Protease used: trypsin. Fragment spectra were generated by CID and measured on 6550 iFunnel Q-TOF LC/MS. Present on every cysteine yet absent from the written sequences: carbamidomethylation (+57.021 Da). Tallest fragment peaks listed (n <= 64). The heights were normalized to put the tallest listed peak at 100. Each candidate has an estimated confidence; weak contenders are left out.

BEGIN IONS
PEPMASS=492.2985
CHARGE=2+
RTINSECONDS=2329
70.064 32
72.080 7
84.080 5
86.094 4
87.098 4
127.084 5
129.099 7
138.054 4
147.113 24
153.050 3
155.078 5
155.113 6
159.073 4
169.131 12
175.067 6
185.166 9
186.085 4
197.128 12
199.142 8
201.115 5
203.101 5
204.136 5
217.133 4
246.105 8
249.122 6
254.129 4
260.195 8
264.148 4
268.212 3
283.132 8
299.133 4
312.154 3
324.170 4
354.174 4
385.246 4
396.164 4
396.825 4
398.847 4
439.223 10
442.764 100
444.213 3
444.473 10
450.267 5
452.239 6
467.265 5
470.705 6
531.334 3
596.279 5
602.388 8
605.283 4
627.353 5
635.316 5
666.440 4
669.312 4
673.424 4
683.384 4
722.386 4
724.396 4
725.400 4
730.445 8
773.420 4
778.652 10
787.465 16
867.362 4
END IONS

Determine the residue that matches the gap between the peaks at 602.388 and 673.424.
A residue mass of 71.037, that of alanine (A), matches the observed gap of 71.036.

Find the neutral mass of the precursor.
In daltons, 982.582, from (m/z − 1.00728) × 2.

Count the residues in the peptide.
It has 11 residues.

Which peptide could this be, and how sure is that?
VPGGAASALIK - near certain, 99%

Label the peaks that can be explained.
- 442.764: y10^2
- 70.064: immonium P
- 147.113: y1
- 787.465: y9
- 169.131: a2
- 197.128: b2
- 260.195: y2
- 730.445: y8
- 602.388: y6
- 72.080: immonium V
- 84.080: immonium K-NH3
- 673.424: y7
- 186.085: internal-GGA
- 354.174: internal-PGGAA
- 86.094: immonium L/I
- 385.246: internal-SALI
- 724.396: b9

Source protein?
Prohibitin (L484_010535, W9R5K3, Morus notabilis), residues 11 to 21.

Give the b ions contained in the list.
b2 and b9.

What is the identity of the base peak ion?
The annotation at m/z 442.764 is y10^2, which stands for the last 10 residues (PGGAASALIK), charge 2+.